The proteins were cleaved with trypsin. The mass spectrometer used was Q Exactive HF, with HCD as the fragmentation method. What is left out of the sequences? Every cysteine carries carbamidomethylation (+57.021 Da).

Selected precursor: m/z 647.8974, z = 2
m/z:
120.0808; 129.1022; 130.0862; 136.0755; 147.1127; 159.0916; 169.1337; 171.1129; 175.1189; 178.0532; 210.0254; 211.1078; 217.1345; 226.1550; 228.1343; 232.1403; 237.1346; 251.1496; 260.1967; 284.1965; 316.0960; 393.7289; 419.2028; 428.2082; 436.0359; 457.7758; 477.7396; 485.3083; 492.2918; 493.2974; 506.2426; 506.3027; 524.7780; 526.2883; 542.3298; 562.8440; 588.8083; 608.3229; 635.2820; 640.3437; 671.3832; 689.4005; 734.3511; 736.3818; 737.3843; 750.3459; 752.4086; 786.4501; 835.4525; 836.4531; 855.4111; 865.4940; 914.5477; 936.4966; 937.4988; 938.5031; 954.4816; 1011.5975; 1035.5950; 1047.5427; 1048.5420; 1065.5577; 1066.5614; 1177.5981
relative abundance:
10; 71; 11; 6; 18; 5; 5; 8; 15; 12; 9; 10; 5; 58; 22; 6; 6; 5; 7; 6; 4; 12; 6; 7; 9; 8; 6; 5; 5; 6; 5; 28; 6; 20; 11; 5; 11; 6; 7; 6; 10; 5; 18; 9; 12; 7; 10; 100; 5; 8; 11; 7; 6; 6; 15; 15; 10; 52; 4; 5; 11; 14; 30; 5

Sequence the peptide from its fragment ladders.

The precursor at m/z 647.8974 with charge 2+ has a neutral mass of 1293.780 Da.

y ions read from the C-terminal end; the starting point is water plus a proton (19.018):
y1 147.1127: +128.0949 = K
y2 260.1967: +113.0840 = L/I
y4 485.3083: +225.1116 = maybe P + Q; order not shown
y5 542.3298: +57.0215 = G
y6 689.4005: +147.0707 = F
y7 786.4501: +97.0496 = P
y8 914.5477: +128.0976 = K
y9 1011.5975: +97.0498 = P
Between the last y ion and the whole peptide (MH+): 283.19 = a stretch that the mass alone does not identify

Stepping through the b ions from the N-terminus, beginning from a proton (1.007):
b2 171.1129: +170.1056 = maybe A + V, or G + L/I; order not shown
b3 284.1965: +113.0836 = L/I
b? 1035.5950: +751.3985 = a stretch that the mass alone does not identify
Between the last b ion and the whole peptide (MH+ - H2O): 241.18 = maybe K + L/I; order not shown

The steps fix <170.1056>LPKPFG<225.1116>LK, where a mass stands for residues that they leave open. L is written for L/I.

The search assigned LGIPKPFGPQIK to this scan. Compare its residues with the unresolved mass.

- LG: calculated 170.106, observed 170.1056
- PQ: calculated 225.111, observed 225.1116
The whole peptide comes to 1293.781 Da, against 1293.780 measured.

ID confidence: 0.99
Interpreted peaks: 147.1127 = y1; 260.1967 = y2; 485.3083 = y4; 542.3298 = y5; 689.4005 = y6; 786.4501 = y7; 393.7289 = y7²⁺; 914.5477 = y8; 457.7758 = y8²⁺; 1011.5975 = y9; 506.3027 = y9²⁺; 562.8440 = y10²⁺; 171.1129 = b2; 284.1965 = b3; 1035.5950 = b10; 129.1022 = y1-H2O; 130.0862 = y1-NH3; 640.3437 = internal PFGPQI; 120.0808 = imm. F